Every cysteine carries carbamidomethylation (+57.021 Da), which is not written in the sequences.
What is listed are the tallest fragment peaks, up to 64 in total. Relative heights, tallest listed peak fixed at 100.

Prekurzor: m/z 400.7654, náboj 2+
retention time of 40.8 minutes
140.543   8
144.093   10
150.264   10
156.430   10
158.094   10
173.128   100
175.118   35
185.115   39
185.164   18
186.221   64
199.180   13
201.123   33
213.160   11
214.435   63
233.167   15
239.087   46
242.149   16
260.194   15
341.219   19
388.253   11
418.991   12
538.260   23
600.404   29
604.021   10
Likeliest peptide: SLVIQLK - 95%
Mods: none | Error: -0.6 ppm | Matched intensity: 33% | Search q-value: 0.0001 | Taxon: Mycobacterium tuberculosis | Precursor neutral mass: 799.516 Da | Stretches of unproven order: S1-L2, V3-I4, L6-K7
Identified fragments: a2 173.128, b2 201.123, y2 260.194, int VIQ 341.219, y3 388.253, y5 600.404

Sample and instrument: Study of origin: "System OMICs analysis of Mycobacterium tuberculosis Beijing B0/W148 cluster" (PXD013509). Sample organism: Mycobacterium tuberculosis. Recorded for this sample: material: cells; medium: Middlebrook 7H9 with OADC; extract: whole-cell lysate, in-gel trypsin digest. Enzymatic digestion was performed using trypsin. Tandem mass spectra were obtained on Q Exactive.